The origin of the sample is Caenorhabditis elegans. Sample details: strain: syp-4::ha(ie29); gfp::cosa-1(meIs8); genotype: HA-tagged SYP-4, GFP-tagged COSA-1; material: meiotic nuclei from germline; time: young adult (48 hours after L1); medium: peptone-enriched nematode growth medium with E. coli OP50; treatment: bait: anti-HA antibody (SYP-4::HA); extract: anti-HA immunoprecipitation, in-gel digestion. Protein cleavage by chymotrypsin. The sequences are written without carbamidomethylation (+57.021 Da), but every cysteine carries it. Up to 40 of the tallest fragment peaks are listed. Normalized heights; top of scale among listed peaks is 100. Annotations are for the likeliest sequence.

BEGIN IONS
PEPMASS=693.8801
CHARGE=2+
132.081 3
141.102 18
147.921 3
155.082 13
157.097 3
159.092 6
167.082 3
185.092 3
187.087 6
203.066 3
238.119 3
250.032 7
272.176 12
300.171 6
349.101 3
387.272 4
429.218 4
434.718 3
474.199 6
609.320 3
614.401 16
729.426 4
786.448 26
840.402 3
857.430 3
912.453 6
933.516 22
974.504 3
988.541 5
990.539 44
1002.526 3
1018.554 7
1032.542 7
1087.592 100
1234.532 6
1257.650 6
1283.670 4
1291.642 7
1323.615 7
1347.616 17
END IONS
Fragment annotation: 387.272 = y3, 614.401 = y5, 729.426 = y6, 786.448 = y7, 933.516 = y8, 990.539 = y9, 1087.592 = y10, 300.171 = b2, 272.176 = a2, 155.082 = internal PG, 474.199 = internal PGFGD, 159.092 = imm. W
Assignment: LWPGFGDNIRVI
Estimated confidence: 85%
Other contenders: LWPGFGDNIRVL, probability 15%
Leucine and isoleucine cannot be told apart here.
Formula: C66H99N17O16 | Theoretical neutral mass: 1385.7456 Da | Precursor neutral mass: 1385.746 Da